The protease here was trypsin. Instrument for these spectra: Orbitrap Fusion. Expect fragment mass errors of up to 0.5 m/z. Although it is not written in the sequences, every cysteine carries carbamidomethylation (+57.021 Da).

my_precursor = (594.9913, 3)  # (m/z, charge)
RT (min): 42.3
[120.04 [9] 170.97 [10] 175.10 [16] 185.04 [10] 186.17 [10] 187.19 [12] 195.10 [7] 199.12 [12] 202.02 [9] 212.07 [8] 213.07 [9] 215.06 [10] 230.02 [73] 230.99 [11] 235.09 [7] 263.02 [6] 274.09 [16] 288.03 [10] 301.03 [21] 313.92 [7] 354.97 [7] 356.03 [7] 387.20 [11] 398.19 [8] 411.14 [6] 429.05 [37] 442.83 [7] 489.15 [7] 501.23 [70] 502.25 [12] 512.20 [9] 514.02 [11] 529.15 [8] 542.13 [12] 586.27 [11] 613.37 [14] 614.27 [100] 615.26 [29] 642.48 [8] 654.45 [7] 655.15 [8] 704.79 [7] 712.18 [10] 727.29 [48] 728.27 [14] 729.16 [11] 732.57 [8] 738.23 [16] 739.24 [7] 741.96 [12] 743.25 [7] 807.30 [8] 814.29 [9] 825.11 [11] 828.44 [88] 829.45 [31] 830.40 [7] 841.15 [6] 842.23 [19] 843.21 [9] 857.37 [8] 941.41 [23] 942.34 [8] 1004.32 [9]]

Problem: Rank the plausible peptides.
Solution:
1. DNAPTDDILTLINLVR (0.99)

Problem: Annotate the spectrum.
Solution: y_1 = 175.10; a_2 = 202.02; b_2-18 = 212.07; b_2 = 230.02; y_2 = 274.09; b_3 = 301.03; y_3 = 387.20; b_4 = 398.19; y_4 = 501.23; y_4+i = 502.25; b_10^2 = 529.15; y_5 = 614.27; y_5+i = 615.26; b_7-17 = 712.18; y_6 = 727.29; y_6+i = 728.27; y_13^2 = 741.96; y_7 = 828.44; y_7+i = 829.45; b_8 = 842.23; b_8+i = 843.21; y_8 = 941.41; y_8+i = 942.34

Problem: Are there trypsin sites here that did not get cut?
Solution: There are none.

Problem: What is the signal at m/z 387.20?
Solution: mz=387.20; ion=y_3; description=the last 3 residues (LVR), charge 1+

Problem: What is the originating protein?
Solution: SD08447p (Dmel\CG12155, Q9W3Q2, Drosophila melanogaster), residues 14 to 29.

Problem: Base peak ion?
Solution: The signal at m/z 614.27 is annotated y_5: the last 5 residues (INLVR), charge 1+.